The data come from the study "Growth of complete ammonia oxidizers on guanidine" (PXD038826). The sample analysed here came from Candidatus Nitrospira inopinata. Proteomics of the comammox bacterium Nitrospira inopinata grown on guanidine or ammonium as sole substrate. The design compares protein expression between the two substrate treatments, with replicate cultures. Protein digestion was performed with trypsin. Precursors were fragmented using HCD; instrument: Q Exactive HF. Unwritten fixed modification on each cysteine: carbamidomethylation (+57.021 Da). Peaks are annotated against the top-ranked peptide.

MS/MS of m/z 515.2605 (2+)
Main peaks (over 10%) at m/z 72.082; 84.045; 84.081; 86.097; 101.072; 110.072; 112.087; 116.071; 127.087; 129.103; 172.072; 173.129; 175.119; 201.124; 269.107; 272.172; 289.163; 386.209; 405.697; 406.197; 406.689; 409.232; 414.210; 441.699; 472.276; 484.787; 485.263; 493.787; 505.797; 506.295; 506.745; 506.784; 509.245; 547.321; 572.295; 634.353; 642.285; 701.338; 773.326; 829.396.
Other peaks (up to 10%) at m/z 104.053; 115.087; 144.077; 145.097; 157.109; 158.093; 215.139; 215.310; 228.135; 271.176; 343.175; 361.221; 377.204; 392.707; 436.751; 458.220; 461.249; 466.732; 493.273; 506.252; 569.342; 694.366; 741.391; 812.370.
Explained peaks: 110.072 [immonium H], 173.129 [a2], 101.072 [immonium Q], 701.338 [y5], 116.071 [y1], 86.097 [immonium L/I], 829.396 [y6], 406.197 [y6-H2O²⁺], 406.689 [y6-NH3²⁺], 572.295 [y4], 506.745 [precursor-NH3²⁺], 201.124 [b2], 112.087 [immonium R-NH3], 84.045 [immonium E-H2O], 272.172 [y2], 409.232 [y3], 812.370 [y6-NH3], 458.220 [b4], 506.252 [precursor-H2O²⁺]
Hits:
1. SLQEYHRP, probability 0.99
Molecular formula: C45H68N14O14
Precursor error: +2.4 ppm
Bonds covered: 6 of 7
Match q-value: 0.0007
Source protein: Carbamoyl phosphate synthase large chain (carB, A0A0S4KX98)
Location: 1087-1094
Taxon: Candidatus Nitrospira
Observed mass: 1028.506 Da
Order taken from the database: S1-L2